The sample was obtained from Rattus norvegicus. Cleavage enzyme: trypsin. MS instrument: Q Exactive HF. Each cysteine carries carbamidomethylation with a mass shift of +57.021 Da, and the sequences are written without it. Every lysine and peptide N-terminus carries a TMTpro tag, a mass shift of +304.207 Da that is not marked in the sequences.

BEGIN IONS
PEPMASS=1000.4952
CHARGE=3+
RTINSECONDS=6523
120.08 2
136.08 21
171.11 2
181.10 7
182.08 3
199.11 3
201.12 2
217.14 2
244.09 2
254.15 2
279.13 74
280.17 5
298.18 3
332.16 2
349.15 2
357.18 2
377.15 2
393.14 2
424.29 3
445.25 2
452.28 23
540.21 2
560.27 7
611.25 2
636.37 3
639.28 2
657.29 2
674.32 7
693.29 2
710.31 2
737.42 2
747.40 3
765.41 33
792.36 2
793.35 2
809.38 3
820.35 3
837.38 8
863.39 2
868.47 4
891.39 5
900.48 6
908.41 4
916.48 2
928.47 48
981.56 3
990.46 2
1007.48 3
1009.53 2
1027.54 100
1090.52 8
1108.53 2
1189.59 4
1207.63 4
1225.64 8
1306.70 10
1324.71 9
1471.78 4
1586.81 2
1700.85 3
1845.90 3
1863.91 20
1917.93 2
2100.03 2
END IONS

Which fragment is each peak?
y1 182.08
y2 279.13
b1 452.28
b3 636.37
b4 765.41
b5 928.47
b6 1027.54
b8 1225.64
b9 1324.71
b10 1471.78
b11 1586.81
b12 1700.85
b13 1863.91
b4-H2O 747.40
b6-H2O 1009.53
b8-H2O 1207.63
b9-H2O 1306.70
b13-H2O 1845.90
b14-NH3 1917.93
a1 424.29
a4 737.42
a5 900.48
int(AV) 171.11
int(PT-H2O) 181.10
int(PT) 199.11
int(TV) 201.12
int(GGE) 244.09
int(VPT-H2O) 280.17
int(VPT) 298.18
int(TVM) 332.16
int(NYA) 349.15
int(IGGE) 357.18
int(FDN) 377.15
int(DNY) 393.14
int(PTVF) 445.25
int(FDNY) 540.21
int(PTVFD) 560.27
int(PTVFDN) 674.32
F immonium 120.08
Y immonium 136.08

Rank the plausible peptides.
FPSEYVPTVFDNYAVTVMIGGEPY
P(correct): 0.99

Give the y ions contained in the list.
y1 and y2.

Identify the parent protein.
Cell division control protein 42 homolog (Cdc42, Q8CFN2), residues 28 to 51.

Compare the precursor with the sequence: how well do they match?
The expected m/z is 1000.4951, making the error +0.1 ppm.